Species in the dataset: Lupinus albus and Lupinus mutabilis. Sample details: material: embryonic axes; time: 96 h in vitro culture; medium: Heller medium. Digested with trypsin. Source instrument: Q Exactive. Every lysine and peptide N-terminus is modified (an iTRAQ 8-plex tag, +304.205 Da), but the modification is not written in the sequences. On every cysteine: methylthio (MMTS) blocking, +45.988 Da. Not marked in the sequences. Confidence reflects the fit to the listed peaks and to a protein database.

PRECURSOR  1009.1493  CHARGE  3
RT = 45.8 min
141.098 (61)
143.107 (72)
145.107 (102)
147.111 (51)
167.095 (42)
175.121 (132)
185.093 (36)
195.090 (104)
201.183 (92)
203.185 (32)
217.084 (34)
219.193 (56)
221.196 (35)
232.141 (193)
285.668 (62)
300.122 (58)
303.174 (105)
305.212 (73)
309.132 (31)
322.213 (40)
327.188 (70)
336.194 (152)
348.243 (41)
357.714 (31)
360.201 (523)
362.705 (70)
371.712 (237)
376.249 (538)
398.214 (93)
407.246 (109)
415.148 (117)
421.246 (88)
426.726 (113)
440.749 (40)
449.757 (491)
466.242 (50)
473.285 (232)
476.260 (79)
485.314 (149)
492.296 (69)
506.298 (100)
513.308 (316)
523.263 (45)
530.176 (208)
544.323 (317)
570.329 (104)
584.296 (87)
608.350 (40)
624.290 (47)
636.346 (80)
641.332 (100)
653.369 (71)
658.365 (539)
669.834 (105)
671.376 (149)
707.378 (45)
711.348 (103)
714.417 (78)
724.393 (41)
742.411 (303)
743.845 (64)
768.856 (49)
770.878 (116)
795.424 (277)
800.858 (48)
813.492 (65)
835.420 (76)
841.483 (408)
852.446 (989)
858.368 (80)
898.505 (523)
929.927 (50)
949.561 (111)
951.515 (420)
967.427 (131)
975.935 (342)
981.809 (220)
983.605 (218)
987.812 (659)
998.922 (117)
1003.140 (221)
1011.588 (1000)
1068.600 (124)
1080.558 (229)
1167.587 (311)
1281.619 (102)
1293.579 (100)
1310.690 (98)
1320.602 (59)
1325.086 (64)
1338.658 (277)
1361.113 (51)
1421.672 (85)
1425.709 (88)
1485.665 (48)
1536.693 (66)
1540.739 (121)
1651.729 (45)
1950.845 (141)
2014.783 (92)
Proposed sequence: AHGTAVGLPSDDDM(ox)GNSEVGHNALGAGR (prob. 99%)
Calculated mass: 3024.4262 Da
Precursor mass error: -0.1 ppm
Share of listed intensity explained: 81%
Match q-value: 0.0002
Precursor neutral mass: 3024.426 Da
Stretches of unproven order: P9-D11
Peak assignments:
- y1, 175.12
- internal PS, 185.09
- internal SE, 217.08
- y2, 232.14
- b3++, 285.67
- internal PSD, 300.12
- y3, 303.17
- intact tag, 305.21
- internal GHN, 309.13
- b4-H2O++, 327.19
- b4++, 336.19
- y4, 360.20
- b5-H2O++, 362.71
- b5++, 371.71
- b1, 376.25
- y8++, 398.21
- internal PSDD, 415.15
- b6++, 421.25
- y9++, 426.73
- b7-H2O++, 440.75
- b7++, 449.76
- y5, 473.29
- y10++, 476.26
- a2, 485.31
- b8++, 506.30
- b2, 513.31
- internal PSDDD, 530.18
- y6, 544.32
- b3, 570.33
- y12++, 584.30
- y7-NH3, 641.33
- b4-H2O, 653.37
- y7, 658.37
- y14++, 669.83
- b4, 671.38
- a5, 714.42
- b5-H2O, 724.39
- b5, 742.41
- y16-CH4SO++, 768.86
- b13++, 770.88
- y8, 795.42
- y16++, 800.86
- a6, 813.49
- y9-NH3, 835.42
- b6, 841.48
- y9, 852.45
- y17++, 858.37
- b7, 898.51
- b16++, 929.93
- y10, 951.52
- precursor-CH4SO+++, 987.81
- y20-H2O++, 998.92
- precursor-H2O+++, 1003.14
- b8, 1011.59
- y11, 1080.56
- y12, 1167.59
- y13, 1281.62
- b11, 1310.69
- b24-NH3++, 1325.09
- y14, 1338.66
- b12, 1425.71
- y15, 1485.67
- b13, 1540.74
- y20-CH4SO, 1950.85